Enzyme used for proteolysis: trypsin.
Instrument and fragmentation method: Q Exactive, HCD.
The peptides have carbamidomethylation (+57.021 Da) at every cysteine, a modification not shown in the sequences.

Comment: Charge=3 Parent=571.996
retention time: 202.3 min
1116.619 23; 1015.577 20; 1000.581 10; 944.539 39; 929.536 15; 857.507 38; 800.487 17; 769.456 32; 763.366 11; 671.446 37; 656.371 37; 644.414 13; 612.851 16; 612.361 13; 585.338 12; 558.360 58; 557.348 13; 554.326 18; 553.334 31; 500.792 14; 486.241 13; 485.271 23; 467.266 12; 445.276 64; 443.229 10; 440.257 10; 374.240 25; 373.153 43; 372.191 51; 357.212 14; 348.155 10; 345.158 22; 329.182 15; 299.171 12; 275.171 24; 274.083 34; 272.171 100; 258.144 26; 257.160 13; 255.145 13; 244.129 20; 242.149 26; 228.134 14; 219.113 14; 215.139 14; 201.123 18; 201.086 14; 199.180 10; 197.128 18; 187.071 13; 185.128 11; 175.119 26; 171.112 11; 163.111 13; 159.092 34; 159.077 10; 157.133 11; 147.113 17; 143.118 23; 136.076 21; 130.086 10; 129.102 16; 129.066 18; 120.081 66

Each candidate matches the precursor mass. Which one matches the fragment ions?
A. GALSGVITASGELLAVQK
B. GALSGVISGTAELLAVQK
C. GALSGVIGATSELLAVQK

(A)
Ion types: b and y; matched: 15 for A, 12 for B and 12 for C.

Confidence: 99%
What each peak is:
- 445.28: y4+
- 558.36: y5+
- 944.54: y9+
- 857.51: y8+
- 671.45: y6+
- 258.14: y2-NH3+
- 242.15: b3+
- 374.24: y3+
- 275.17: y2+
- 485.27: b6+
- 1116.62: y11+
- 1015.58: y10+
- 244.13: SGV internal
- 129.07: b2+
- 147.11: y1+
- 800.49: y7+
- 129.10: y1-H2O+
- 329.18: b4+
- 357.21: y3-NH3+
- 257.16: y2-H2O+
- 467.27: b6-H2O+
- 299.17: AVQ internal
- 130.09: y1-NH3+